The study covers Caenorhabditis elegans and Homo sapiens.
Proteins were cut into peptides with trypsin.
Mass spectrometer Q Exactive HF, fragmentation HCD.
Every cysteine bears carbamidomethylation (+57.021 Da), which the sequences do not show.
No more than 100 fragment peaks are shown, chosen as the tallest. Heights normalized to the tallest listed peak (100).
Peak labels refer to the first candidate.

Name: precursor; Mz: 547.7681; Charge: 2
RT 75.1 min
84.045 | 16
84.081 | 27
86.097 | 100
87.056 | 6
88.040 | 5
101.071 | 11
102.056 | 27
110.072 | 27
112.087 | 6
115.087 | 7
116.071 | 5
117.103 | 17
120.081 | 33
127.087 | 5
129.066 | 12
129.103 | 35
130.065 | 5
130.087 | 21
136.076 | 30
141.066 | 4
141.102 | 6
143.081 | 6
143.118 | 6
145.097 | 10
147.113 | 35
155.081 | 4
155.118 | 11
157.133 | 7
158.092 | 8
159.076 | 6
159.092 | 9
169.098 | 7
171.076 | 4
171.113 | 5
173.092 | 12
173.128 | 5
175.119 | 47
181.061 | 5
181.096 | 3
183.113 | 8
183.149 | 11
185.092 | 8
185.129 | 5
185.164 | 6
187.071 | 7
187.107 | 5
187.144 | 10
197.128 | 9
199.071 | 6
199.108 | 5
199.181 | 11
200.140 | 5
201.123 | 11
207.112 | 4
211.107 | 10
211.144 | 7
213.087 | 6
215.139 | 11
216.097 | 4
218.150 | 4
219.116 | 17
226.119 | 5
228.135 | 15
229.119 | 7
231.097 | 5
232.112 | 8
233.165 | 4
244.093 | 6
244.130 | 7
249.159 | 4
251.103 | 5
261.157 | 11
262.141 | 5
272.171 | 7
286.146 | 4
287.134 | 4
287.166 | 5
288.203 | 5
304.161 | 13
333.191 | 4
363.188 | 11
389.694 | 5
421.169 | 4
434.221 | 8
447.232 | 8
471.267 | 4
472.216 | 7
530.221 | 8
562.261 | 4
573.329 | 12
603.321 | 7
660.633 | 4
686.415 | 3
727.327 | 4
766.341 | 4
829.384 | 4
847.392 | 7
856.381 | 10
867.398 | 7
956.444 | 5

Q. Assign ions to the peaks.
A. immonium Q-NH3 at 84.045; immonium K-NH3 at 84.081; immonium N at 87.056; immonium D at 88.040; immonium Q at 101.071; immonium F at 120.081; y1-H2O+ at 129.103; y1-NH3+ at 130.087; y1+ at 147.113; immonium W at 159.092; a2+ at 200.140; b2-NH3+ at 211.107; b2+ at 228.135; y2-NH3+ at 244.130; y2+ at 261.157; y3+ at 447.232; y4+ at 562.261; y6+ at 766.341; y7+ at 867.398

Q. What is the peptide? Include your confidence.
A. VQTGFDWNK - firm, 99%